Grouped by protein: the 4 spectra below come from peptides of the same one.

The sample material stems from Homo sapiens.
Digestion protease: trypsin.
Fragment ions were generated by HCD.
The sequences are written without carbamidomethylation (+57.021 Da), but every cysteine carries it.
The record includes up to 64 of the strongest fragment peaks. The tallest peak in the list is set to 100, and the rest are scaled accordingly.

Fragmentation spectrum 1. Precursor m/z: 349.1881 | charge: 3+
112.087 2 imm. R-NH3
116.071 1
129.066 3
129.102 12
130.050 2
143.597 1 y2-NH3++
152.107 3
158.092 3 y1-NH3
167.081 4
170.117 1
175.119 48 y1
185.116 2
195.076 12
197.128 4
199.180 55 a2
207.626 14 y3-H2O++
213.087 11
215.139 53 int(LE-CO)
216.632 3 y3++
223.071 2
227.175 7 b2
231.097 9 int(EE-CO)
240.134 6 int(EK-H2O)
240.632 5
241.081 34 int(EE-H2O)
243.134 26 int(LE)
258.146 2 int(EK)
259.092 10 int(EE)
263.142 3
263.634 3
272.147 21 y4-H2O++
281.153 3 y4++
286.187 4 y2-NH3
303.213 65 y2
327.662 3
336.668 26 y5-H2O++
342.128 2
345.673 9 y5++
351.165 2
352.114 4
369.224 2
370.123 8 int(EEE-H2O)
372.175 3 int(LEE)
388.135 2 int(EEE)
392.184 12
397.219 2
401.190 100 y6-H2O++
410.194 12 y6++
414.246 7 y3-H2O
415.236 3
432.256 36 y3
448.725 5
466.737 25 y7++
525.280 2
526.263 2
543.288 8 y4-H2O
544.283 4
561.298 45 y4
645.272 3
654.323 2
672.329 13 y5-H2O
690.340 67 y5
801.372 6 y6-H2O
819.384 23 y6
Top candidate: LLEEEEKR (confidence 99%)

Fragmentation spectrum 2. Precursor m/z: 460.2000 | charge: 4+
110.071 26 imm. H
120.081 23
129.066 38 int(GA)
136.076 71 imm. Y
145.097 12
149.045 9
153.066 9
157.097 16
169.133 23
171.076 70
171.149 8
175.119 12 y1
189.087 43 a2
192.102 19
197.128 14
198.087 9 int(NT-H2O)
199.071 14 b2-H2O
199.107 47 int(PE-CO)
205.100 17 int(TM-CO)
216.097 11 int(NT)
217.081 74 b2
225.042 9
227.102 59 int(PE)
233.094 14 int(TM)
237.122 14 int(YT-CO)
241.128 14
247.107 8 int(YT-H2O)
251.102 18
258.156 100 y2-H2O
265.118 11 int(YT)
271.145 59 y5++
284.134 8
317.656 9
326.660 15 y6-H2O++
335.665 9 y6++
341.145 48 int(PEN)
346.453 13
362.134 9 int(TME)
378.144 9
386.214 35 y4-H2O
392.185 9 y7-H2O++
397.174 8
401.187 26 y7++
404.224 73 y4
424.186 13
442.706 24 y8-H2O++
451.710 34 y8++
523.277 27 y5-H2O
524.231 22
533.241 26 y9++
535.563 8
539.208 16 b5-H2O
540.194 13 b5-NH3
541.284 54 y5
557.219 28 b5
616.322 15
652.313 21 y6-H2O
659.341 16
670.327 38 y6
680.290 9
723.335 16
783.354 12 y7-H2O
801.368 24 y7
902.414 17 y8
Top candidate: TDPENTDYTMEHGATR (confidence 90%)

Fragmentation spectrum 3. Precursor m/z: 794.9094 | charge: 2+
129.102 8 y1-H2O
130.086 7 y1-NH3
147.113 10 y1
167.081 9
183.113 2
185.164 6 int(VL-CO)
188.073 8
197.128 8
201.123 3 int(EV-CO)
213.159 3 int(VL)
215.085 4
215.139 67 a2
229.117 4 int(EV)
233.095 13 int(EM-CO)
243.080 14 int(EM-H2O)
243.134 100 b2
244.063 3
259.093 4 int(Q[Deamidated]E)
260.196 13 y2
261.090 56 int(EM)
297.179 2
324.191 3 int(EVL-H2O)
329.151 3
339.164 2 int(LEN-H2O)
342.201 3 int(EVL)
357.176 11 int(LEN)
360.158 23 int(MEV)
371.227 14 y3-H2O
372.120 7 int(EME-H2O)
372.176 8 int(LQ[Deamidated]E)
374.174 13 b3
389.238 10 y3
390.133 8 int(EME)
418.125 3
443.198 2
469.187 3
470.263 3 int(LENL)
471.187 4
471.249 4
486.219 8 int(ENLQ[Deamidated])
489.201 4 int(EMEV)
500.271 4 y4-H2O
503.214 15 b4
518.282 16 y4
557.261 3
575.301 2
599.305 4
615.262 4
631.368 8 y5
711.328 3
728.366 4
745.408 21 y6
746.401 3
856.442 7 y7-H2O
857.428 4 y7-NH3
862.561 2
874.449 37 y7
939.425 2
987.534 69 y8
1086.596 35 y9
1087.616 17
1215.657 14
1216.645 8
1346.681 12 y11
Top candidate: LEMEVLENLQ[Deamidated]ELK (confidence 99%)

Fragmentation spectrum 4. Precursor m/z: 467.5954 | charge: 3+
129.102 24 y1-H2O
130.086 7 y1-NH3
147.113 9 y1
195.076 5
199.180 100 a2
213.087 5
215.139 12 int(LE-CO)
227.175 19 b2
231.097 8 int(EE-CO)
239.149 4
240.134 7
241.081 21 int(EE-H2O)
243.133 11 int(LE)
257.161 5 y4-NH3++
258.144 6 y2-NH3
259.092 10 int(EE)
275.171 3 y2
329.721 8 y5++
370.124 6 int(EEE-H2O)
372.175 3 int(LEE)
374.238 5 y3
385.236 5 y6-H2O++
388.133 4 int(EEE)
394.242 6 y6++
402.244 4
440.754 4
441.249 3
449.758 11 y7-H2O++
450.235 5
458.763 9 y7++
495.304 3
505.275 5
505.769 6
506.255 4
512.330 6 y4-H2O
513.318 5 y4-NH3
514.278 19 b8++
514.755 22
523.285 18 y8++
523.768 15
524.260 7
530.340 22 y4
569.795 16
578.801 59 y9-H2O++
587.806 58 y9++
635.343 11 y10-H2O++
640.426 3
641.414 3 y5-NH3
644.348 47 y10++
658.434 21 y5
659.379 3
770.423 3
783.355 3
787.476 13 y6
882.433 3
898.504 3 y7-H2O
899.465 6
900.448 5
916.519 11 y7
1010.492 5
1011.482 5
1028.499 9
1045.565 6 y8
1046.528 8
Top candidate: LLEEEEKRVQK (confidence 99%)

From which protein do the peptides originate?
Splicing factor YJU2 (YJU2, Q9BW85).

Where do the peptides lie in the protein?
TDPENTDYTMEHGATR (91-106), LLEEEEKR (113-120), LLEEEEKRVQK (113-123), LEMEVLENLQELK (146-158).

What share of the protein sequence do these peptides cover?
40 of the 323 residues, or 12%.